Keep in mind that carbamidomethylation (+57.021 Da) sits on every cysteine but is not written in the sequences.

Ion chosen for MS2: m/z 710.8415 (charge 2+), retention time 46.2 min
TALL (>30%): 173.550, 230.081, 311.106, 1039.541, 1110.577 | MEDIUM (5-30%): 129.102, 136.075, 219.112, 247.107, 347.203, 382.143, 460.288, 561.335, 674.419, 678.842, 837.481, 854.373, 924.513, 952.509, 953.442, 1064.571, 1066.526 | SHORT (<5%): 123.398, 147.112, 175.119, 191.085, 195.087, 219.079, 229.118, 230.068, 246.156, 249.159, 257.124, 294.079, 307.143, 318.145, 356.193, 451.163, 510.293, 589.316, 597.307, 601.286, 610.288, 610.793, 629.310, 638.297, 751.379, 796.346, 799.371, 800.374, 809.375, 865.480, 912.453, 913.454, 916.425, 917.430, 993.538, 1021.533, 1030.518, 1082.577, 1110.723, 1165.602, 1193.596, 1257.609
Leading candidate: YM(ox)ASS(fo)YLTLTAR (70%); YM(ox)AS(fo)SYLTLTAR (15%)
Fragment assignments, assuming the first: {"175.119": "y1", "246.156": "y2", "347.203": "y3", "460.288": "y4", "561.335": "y5", "674.419": "y6", "837.481": "y7", "952.509": "y8", "1039.541": "y9", "1110.577": "y10", "1257.609": "y11", "629.310": "y11²⁺", "311.106": "b2", "382.143": "b3", "1021.533": "y9-H2O", "597.307": "y11-CH4SO²⁺", "247.107": "b2-CH4SO", "318.145": "b3-CH4SO", "451.163": "b4-H2O", "796.346": "b7-CH4SO", "678.842": "p-CH4SO²⁺", "191.085": "M(ox)A-CO internal", "219.079": "M(ox)A internal", "136.075": "imm. Y"}

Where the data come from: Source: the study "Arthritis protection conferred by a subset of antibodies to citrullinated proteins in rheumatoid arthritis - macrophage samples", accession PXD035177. The sample derives from Mus musculus. Recorded for this sample: material: macrophage protein extract; treatment: LPS stimulation overnight; dose: 500 ng/ml LPS; extract: immunoprecipitation with biotinylated monoclonal antibody. The sample was digested using trypsin. Peptides were fragmented with HCD and the spectra were recorded on Orbitrap Fusion Lumos.